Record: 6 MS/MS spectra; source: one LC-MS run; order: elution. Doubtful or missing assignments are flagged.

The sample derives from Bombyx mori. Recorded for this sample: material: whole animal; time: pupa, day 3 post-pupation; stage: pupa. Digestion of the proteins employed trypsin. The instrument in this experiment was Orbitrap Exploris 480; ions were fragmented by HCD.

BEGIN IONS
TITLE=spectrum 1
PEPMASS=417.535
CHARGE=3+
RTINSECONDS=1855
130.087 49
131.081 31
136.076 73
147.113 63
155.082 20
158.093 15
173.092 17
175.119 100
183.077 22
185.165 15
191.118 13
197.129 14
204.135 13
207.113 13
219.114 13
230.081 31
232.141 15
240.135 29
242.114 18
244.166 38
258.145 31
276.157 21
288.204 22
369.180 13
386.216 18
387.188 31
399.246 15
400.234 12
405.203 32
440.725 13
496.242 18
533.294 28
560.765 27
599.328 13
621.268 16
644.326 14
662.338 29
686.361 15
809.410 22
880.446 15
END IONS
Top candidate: [+42.0106]-AQEAFEKEEK (confidence 90%)
Calculated mass: 1249.5826 Da
Matched peaks: {"147.113": "y1", "130.087": "y1-NH3", "405.203": "y3", "258.145": "y2-H2O", "387.188": "y3-H2O", "662.338": "y5", "533.294": "y4", "560.765": "y9-NH3(2+)", "809.410": "y6", "276.157": "y2", "496.242": "y8-H2O(2+)", "242.114": "b2", "880.446": "y7", "644.326": "y5-H2O", "440.725": "y7(2+)", "191.118": "internal AF-CO", "219.114": "internal AF"}

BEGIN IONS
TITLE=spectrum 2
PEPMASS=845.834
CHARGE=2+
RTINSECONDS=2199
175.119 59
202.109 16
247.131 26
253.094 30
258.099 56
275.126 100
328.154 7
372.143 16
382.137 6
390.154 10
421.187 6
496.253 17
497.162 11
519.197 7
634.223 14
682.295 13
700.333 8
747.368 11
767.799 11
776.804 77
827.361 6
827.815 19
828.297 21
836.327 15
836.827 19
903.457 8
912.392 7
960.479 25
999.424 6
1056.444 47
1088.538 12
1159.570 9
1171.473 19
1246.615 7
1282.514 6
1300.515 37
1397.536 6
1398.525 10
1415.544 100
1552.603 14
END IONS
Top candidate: HHDEDGSTENFMDR with an M+1 precursor (confidence 99%)
Calculated mass: 1688.6485 Da
Matched peaks: {"275.126": "b2", "1415.544": "y12", "776.804": "y13(2+)", "175.119": "y1", "1056.444": "y9", "1300.515": "y11", "253.094": "internal HD", "247.131": "a2", "836.827": "precursor-NH3(2+)", "1171.473": "y10", "372.143": "b3-H2O", "836.327": "precursor-H2O(2+)", "1552.603": "y13", "634.223": "b5", "682.295": "y5", "497.162": "internal HDED", "767.799": "y13-H2O(2+)", "390.154": "b3", "1398.525": "y12-NH3", "912.392": "y7", "519.197": "b4", "999.424": "y8", "421.187": "y3", "1397.536": "y12-H2O", "382.137": "internal HDE", "1282.514": "y11-H2O"}

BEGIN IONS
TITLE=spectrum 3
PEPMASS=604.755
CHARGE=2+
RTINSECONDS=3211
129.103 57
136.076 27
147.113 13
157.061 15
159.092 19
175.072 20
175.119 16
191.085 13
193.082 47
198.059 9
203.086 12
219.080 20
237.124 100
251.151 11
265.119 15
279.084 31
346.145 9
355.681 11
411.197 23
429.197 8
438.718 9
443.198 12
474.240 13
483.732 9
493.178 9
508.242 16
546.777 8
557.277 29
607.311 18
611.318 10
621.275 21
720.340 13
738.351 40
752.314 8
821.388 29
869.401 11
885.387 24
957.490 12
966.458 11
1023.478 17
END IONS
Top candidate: TYKDVMM[+15.9949]MSS (confidence 95%)
Calculated mass: 1207.4923 Da
Matched peaks: {"237.124": "a2", "193.082": "y2", "738.351": "b6", "279.084": "internal MM[+15.9949]", "821.388": "b7-CH4SO", "136.076": "immonium Y", "885.387": "b7", "219.080": "internal MS", "175.072": "y2-H2O", "607.311": "b5", "508.242": "b4", "265.119": "b2", "191.085": "internal MS-CO", "720.340": "b6-H2O", "474.240": "internal KDVM", "443.198": "b7(2+)", "346.145": "internal DVM", "493.178": "internal DVMM[+15.9949]"}

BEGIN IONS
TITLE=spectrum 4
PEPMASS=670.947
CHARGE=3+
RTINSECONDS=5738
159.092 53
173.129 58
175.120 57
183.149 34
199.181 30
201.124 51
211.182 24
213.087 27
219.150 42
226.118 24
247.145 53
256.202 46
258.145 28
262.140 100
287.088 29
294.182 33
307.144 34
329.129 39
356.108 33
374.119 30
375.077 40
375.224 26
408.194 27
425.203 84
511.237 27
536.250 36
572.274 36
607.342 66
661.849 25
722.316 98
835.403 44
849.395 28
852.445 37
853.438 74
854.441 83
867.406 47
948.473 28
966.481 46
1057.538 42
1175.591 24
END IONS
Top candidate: C[+39.9949]AC[+57.0215]C[+57.0215]PAC[+57.0215]VTLLGEGATC[+57.0215]K (confidence 40%)
Matched peaks: {"722.316": "y7", "835.403": "y8", "375.077": "b3", "536.250": "y5", "307.144": "y2", "948.473": "y9", "408.194": "y3"}

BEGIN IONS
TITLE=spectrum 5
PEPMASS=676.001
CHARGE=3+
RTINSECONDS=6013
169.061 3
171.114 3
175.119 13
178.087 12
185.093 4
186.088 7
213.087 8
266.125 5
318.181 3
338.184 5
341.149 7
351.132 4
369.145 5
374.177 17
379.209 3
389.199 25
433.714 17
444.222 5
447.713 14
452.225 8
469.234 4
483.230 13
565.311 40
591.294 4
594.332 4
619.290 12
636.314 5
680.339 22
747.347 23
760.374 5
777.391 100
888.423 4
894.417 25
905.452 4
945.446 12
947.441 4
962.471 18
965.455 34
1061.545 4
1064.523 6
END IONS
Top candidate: [+42.0106]-YYLHQFAVGQPDLNYR (confidence 85%)
Calculated mass: 2024.9745 Da; From protein: alpha-glucosidase (BmMal1, H9J0L9)
Matched peaks: {"777.391": "y6", "565.311": "y4", "965.455": "b7", "389.199": "y6(2+)", "894.417": "b6", "747.347": "b5", "680.339": "y5", "962.471": "y8", "374.177": "b5(2+)", "447.713": "b6(2+)", "175.119": "y1", "483.230": "b7(2+)", "619.290": "b4", "178.087": "a1", "945.446": "y8-NH3", "452.225": "y3", "213.087": "internal PD", "186.088": "internal GQ", "341.149": "a2", "1064.523": "b8", "444.222": "y7-H2O(2+)", "338.184": "y2", "369.145": "b2", "266.125": "internal HQ", "888.423": "y7-NH3", "1061.545": "y9", "185.093": "internal PD-CO", "351.132": "b2-H2O", "591.294": "a4", "905.452": "y7", "947.441": "b7-H2O", "379.209": "internal LHQ", "318.181": "internal FAV", "171.114": "internal AV"}

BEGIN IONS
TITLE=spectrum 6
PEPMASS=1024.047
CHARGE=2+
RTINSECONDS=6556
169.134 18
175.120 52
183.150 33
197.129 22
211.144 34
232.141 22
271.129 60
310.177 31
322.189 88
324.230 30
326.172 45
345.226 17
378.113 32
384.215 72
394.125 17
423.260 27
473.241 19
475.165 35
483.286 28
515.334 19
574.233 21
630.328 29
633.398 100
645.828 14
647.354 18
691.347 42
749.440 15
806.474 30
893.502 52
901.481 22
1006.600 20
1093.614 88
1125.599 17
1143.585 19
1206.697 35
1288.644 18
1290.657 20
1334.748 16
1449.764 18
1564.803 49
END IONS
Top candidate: [+42.0106]-IDLVDDQISLSGPHGIIGR (confidence 85%)
Calculated mass: 2046.0746 Da
Matched peaks: {"1093.614": "y11", "384.215": "b3", "271.129": "b2", "175.120": "y1", "893.502": "y9", "1564.803": "y15", "1206.697": "y12", "806.474": "y8", "483.286": "b4", "232.141": "y2", "515.334": "y5", "1449.764": "y14", "345.226": "y3", "1334.748": "y13", "749.440": "y7"}